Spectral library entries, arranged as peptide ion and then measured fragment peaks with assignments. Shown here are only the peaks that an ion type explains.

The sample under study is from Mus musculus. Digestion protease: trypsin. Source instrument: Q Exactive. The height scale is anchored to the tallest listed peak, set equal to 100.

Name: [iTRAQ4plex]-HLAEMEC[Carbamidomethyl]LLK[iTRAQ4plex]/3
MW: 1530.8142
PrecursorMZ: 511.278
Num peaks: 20
102.055 13 immonium E
104.053 14 immonium M
110.071 30 immonium H
133.043 24 immonium C(cam)
145.109 23 cleaved tag
282.168 14 b1+
290.081 7 int. EC[Carbamidomethyl]
291.215 100 y1+
298.170 11 b4++
395.252 18 b2+
404.299 98 y2+
466.290 21 b3+
517.384 29 y3+
567.338 7 a4+
595.332 70 b4+
621.312 29 b9++
677.415 23 y4+
726.376 14 b5+
806.459 5 y5+
855.417 17 b6+
Match probability: 99%

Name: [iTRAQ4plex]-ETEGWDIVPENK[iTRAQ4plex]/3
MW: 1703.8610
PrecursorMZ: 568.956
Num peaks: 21
145.108 43 cleaved tag
159.092 7 immonium W
199.108 10 int. PE-CO
227.103 7 int. PE
246.157 6 a1+
274.152 9 b1+
291.215 98 y1+
316.180 21 y4++
388.232 9 y2-NH3+
405.258 39 y2+
422.255 5 y6++
504.242 13 b3+
516.291 10 y3-H2O+
534.301 20 y3+
561.263 17 b4+
631.354 74 y4+
719.348 8 a5+
747.342 9 b5+
844.362 5 b6-H2O+
862.371 100 b6+
975.457 10 b7+
Match probability: 90%

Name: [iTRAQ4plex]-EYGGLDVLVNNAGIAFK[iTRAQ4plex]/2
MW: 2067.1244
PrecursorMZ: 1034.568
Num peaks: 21
120.080 5 immonium F
136.075 7 immonium Y
145.109 15 cleaved tag
246.157 17 a1+
274.152 34 b1+
291.214 42 y1+
437.214 9 b2+
438.284 45 y2+
494.237 13 b3+
509.320 42 y3+
551.259 39 b4+
622.406 9 y4+
636.348 8 a5+
664.346 18 b5+
679.427 13 y5+
750.465 9 y6+
761.362 5 b6-H2O+
779.369 100 b6+
878.439 34 b7+
978.548 9 y8+
991.522 12 b8+
Match probability: 99%